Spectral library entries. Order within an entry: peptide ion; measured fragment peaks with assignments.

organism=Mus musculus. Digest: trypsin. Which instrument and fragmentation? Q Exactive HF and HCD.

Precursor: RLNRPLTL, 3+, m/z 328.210
[110.072, 36]
[112.088, 50] imm. R-NH3
[115.087, 36]
[120.082, 44]
[129.103, 52]
[130.087, 47]
[132.102, 443] y1
[147.113, 61]
[157.109, 29]
[169.134, 32]
[174.993, 35]
[183.149, 73]
[187.145, 40]
[209.056, 33]
[211.145, 47]
[212.989, 40]
[217.042, 38]
[217.068, 208]
[217.097, 48]
[230.955, 38]
[233.150, 80] y2
[242.159, 28]
[242.663, 41]
[256.675, 64]
[262.159, 94] b4-NH3 2+
[270.193, 49] b2
[270.672, 228] b4 2+
[284.185, 36]
[293.705, 109]
[294.182, 32]
[297.539, 64]
[301.341, 33]
[310.684, 83] b5-NH3 2+
[318.706, 74]
[319.199, 223] b5 2+
[320.191, 31]
[323.528, 37]
[332.219, 28]
[353.229, 110]
[361.743, 996]
[361.796, 29]
[367.227, 30] b6-NH3 2+
[367.742, 30]
[375.740, 500] b6 2+
[384.237, 38] b3
[390.254, 201]
[395.751, 48]
[401.264, 45]
[403.263, 58]
[403.755, 222]
[404.255, 385]
[408.746, 34]
[412.267, 1000]
[417.259, 422] b7-H2O 2+
[426.264, 269] b7 2+
[481.287, 36] int LNRP
[484.789, 28]
[485.793, 33]
[498.318, 56]
[506.282, 46]
[523.309, 160] b4-NH3
[540.337, 59] b4
[541.335, 70]
[764.477, 37]
Est. probability: 0.99

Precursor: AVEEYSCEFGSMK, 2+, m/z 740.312
[102.055, 126] imm. E
[110.072, 733]
[120.081, 67] imm. F
[129.102, 194] y1-H2O
[130.086, 141] y1-NH3
[136.076, 363] imm. Y
[143.118, 1000] a2
[147.113, 262] y1
[171.113, 769] b2
[171.148, 151]
[181.108, 95]
[201.124, 50] int VE-CO
[209.103, 358]
[216.253, 426]
[229.119, 76] int VE
[231.097, 118] int EE-CO
[237.135, 82]
[241.082, 135] int EE-H2O
[259.092, 260] int EE
[262.140, 72]
[278.154, 76] y2
[300.155, 221] b3
[301.304, 67]
[301.346, 47]
[318.192, 61]
[319.160, 138]
[336.203, 428]
[365.185, 111] y3
[404.144, 74]
[407.238, 108]
[422.208, 226] y4
[429.199, 103] b4
[432.246, 209]
[548.276, 73]
[569.276, 238] y5
[631.274, 49]
[631.770, 95]
[639.780, 88]
[640.278, 369]
[640.778, 920]
[690.307, 90]
[698.318, 122] y6
[787.353, 55]
[801.325, 245] y7
[809.362, 80]
[810.354, 58]
[827.393, 53]
[888.357, 646] y8
[924.389, 85]
[925.383, 93]
[959.445, 77]
[1047.440, 67]
[1051.420, 567] y9
[1070.446, 85]
[1071.454, 252]
[1072.454, 359]
[1141.485, 101]
[1142.487, 278]
[1143.494, 454]
[1162.443, 59] y10-H2O
[1180.462, 248] y10
[1280.557, 108]
[1291.490, 109] y11-H2O
[1309.506, 314] y11
Est. probability: 0.99

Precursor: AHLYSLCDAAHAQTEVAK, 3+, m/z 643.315
[110.072, 353] imm. H
[120.080, 84]
[129.102, 355] y1-H2O
[130.086, 187] y1-NH3
[136.076, 392] imm. Y
[145.097, 75]
[147.113, 396] y1
[166.061, 113]
[173.092, 162]
[173.128, 61]
[181.109, 189] a2
[192.077, 189]
[201.124, 88] y2-NH3
[209.103, 1000] b2
[216.387, 195]
[216.410, 226]
[218.150, 194] y2
[223.154, 62]
[249.160, 513] int LY-CO
[272.159, 63]
[277.154, 254] int LY
[301.334, 132]
[303.203, 137]
[315.132, 63]
[317.217, 79] y3
[322.187, 365] b3
[342.128, 174]
[346.174, 62]
[351.203, 177]
[413.203, 140]
[418.230, 139]
[441.197, 236]
[442.237, 90] y8 2+
[488.177, 71]
[497.262, 202]
[498.217, 68]
[507.289, 89]
[516.226, 65]
[556.803, 112]
[570.798, 90]
[579.798, 66]
[619.633, 71] y17 3+
[620.370, 67]
[622.303, 86]
[626.317, 144]
[634.347, 95]
[634.842, 159]
[667.431, 212]
[668.424, 74]
[675.357, 63] y6
[691.404, 70]
[722.350, 125] y14 2+
[746.404, 179] y7
[747.390, 68]
[778.445, 93]
[799.451, 103]
[803.879, 151] y15 2+
[860.420, 140] y16 2+
[881.454, 224]
[883.470, 109] y8
[884.455, 70]
[936.501, 131] y9-H2O
[954.488, 84] y9
[1010.493, 431]
Est. probability: 0.99